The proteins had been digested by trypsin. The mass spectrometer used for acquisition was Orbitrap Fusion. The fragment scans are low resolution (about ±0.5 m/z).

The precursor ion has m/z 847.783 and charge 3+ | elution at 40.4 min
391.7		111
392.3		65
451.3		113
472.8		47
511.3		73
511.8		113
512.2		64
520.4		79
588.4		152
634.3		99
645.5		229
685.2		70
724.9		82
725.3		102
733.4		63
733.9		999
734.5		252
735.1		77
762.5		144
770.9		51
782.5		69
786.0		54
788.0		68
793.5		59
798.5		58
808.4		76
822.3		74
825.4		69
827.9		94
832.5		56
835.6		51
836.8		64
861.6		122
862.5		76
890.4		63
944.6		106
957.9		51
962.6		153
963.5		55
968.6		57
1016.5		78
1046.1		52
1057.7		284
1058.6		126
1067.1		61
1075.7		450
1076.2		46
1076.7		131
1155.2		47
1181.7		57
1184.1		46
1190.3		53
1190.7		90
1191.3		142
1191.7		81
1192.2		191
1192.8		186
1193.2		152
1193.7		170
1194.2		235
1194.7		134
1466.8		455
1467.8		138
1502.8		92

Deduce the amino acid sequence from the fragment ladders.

The uncharged mass of the precursor at m/z 847.783 (3+) is 2540.327 Da.

The y ions, taken from the C-terminus, build up from water plus a proton (19.018):
y1 451.3: +432.3 = K(+304.21)
y2 588.4: +137.1 = H
y3 645.5: +57.1 = G
y4 782.5: +137.0 = H
y 1466.8: +684.3 = a gap, not read here
Gap from the last y ion to MH+: 1074.5 = a gap, not read here

b ladder as read from the N-terminus, with a proton (1.007) as the base:
b1 392.3: +391.3 = S with the terminal +304.21
b2 520.4: +128.1 = Q
b3 634.3: +113.9 = N
b4 762.5: +128.2 = Q
b5 861.6: +99.1 = V
b6 962.6: +101.0 = T
b 1502.8: +540.2 = a gap, not read here

b 962.6 plus y 1466.8 differs from the neutral mass plus two protons by 112.9 = L/I
b 1502.8 plus y 1466.8 differs from the neutral mass plus two protons by 427.3 = a gap, not read here
b 1502.8 plus y 782.5 differs from the neutral mass plus two protons by 257.0 = a gap consistent with A + W, or C(+57.02) + P, or E + Q, or R + T

Sequence with mass gaps: (+304.21)-SQNQVTL<427.3><257.0>HGHK(+304.21). L stands for leucine or isoleucine, which have the same mass.

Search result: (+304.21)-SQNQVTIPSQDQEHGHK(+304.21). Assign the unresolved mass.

PSQD weighs 427.170, for the gap of 427.3.
QE weighs 257.101, for the gap of 257.0.
Whole peptide: calculated 2540.323 Da, measured 2540.327.

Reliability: 0.99
Fragment assignments: 451.3 y1, 588.4 y2, 645.5 y3, 782.5 y4, 391.7 y4++, 1466.8 y10, 733.9 y10++, 392.3 b1, 520.4 b2, 634.3 b3, 762.5 b4, 861.6 b5, 962.6 b6, 1502.8 b11, 1046.1 b16++, 724.9 y10-H2O++, 944.6 b6-H2O, 1057.7 b7-H2O, 968.6 b15-H2O++, 1075.7 y16++ or b7, 862.5 b5 isotope, 963.5 b6 isotope, 1467.8 y10 isotope